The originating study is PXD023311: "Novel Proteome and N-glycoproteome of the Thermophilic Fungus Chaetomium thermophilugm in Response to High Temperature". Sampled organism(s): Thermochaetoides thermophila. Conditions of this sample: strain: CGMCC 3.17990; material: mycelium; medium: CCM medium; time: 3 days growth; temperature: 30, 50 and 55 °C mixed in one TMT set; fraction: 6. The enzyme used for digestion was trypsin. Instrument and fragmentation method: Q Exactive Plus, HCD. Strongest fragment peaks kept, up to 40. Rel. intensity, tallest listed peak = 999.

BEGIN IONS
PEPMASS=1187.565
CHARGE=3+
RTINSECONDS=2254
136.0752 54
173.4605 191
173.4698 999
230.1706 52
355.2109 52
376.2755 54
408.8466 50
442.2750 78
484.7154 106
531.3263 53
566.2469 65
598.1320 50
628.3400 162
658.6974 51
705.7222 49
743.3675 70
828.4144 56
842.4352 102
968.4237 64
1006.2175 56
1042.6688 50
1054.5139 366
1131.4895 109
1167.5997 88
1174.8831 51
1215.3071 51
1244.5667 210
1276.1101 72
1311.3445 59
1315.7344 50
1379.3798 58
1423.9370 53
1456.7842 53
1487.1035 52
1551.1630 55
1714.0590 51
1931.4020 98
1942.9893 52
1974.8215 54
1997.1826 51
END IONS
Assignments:
* 442.2750 = y4
* 628.3400 = y6 +GE
* 743.3675 = y7 +N(deam)
* 842.4352 = y8 +V
* 1054.5139 = y10 +PD
* 1167.5997 = y11 +I
* 968.4237 = b6
* 484.7154 = b6^2
* 1131.4895 = b7 +Y
* 566.2469 = b7^2
* 1244.5667 = b8 +I
* 136.0752 = immonium Y
* 230.1706 = cleaved tag
Likeliest peptide: (tmt)-HNDDEQYIWESSAGGTFNIIPDVN(deam)GEPLGR (probable)
PTMs: a TMT 6/10/11-plex tag on the N-terminus and deamidation on N24 | Formula: C153[13C]4H231N40[15N]O54 | Monoisotopic mass: 3559.6695 Da | Share of listed intensity explained: 37% | Bond coverage: 9 of 29 | Order not fixed by the main ion series: H1-Q6, W9-I19, P21-D22, G25-E26, P27-R30